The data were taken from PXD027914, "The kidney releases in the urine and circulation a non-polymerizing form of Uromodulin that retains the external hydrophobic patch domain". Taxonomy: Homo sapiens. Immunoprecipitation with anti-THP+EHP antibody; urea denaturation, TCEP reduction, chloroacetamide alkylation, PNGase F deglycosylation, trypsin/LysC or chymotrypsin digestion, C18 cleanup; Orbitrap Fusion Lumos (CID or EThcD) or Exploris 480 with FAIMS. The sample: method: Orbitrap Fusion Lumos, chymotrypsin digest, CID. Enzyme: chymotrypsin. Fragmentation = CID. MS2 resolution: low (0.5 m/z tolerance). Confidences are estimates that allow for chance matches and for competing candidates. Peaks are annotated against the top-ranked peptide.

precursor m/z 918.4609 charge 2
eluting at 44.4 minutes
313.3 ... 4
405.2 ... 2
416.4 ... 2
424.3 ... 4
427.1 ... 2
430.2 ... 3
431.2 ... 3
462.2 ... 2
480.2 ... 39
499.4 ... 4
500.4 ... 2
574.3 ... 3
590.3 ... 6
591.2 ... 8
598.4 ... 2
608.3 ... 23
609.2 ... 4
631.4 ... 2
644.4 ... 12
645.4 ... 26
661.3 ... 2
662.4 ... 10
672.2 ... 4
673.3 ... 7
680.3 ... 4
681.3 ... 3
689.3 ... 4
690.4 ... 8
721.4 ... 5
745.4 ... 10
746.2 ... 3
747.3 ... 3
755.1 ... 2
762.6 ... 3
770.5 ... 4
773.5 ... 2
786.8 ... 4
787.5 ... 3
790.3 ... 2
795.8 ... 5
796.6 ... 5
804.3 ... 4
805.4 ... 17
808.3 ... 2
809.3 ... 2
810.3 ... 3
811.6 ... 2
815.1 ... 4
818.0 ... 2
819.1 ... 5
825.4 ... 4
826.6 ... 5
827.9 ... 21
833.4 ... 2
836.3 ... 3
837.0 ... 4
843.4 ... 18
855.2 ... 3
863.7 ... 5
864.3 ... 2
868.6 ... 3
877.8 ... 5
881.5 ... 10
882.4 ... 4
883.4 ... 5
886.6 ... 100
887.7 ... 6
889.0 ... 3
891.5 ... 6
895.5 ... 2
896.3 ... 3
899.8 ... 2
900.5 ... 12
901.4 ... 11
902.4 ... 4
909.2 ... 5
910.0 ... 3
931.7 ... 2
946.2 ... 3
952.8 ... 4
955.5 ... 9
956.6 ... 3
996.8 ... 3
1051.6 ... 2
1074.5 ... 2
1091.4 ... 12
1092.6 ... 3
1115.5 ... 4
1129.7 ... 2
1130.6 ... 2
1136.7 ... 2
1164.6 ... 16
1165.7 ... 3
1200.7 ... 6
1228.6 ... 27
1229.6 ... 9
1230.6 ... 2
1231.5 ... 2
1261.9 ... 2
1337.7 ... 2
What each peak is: 424.3 is y3; 608.3 is y5; 721.4 is y6; 881.5 is y7; 1091.4 is y9; 499.4 is b4; 598.4 is b5; 745.4 is b6; 955.5 is b8; 1115.5 is b9; 1228.6 is b10; 827.9 is b14(2+); 590.3 is y5-H2O; 825.4 is b7-NH3; 1200.7 is a10; 609.2 is y5+i; 746.2 is b6+i; 882.4 is y7+i; 956.6 is b8+i; 1092.6 is y9+i; 1229.6 is b10+i
Proposed sequence: VNERVM[Oxidation]PIC[Carbamidomethyl]LPSKNY (0.99)
Mods: oxidation on M6 and carbamidomethylation on C9
Calculated monoisotopic mass: 1834.9070 Da
Explained intensity: 26%
Bond coverage: 8 of 14
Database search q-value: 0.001
Source protein: Haptoglobin-related protein (HPR, P00739)
Protein positions: 200-214
Organism: Homo sapiens
Stretches of unproven order: V1-R4, P7-I8, P11-S12, K13-N14